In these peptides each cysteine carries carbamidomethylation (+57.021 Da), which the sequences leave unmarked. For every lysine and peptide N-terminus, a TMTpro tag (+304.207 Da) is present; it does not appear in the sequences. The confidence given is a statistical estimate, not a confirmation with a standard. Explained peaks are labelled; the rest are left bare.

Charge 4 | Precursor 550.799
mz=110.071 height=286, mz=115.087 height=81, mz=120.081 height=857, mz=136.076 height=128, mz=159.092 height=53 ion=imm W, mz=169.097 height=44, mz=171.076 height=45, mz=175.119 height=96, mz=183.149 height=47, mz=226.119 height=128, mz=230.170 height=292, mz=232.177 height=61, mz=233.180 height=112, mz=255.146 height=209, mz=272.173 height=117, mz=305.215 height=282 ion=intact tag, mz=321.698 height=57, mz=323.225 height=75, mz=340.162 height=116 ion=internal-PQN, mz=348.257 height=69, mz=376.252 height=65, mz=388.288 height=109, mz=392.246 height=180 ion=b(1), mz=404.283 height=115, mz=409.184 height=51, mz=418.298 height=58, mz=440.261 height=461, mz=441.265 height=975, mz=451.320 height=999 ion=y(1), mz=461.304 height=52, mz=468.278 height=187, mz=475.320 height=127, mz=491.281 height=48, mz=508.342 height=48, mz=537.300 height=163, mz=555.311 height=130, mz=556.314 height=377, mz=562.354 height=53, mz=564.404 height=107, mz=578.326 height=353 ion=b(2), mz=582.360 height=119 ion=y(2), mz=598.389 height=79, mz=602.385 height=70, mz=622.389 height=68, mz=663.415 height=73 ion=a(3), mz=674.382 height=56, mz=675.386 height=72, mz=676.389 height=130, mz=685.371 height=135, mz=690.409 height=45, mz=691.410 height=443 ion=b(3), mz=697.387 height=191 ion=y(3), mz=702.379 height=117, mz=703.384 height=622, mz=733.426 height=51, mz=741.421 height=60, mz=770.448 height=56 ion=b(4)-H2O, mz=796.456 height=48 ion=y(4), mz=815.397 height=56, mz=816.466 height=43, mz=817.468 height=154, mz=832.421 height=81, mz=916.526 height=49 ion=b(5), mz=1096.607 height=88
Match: SWLPQNCTLVDMK
Confidence: 99%
PTMs: only the fixed ones
Formula: C85[13C]14H160N20[15N]4O27S2
Theoretical neutral mass: 2199.1677 Da
Backbone bonds with an ion: 8 of 12
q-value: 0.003
Order taken from the database: P4-Q5, N6-L9

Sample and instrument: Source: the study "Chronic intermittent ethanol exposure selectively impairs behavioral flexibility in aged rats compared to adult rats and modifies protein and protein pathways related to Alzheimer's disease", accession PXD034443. Source organism: Rattus norvegicus. Sample details: material: hippocampus; time: young adult (8 weeks old at start); tmt mix: ethanol gavage and water gavage rats; fraction: 12. Proteolysis was carried out with trypsin. Data were collected on Q Exactive HF.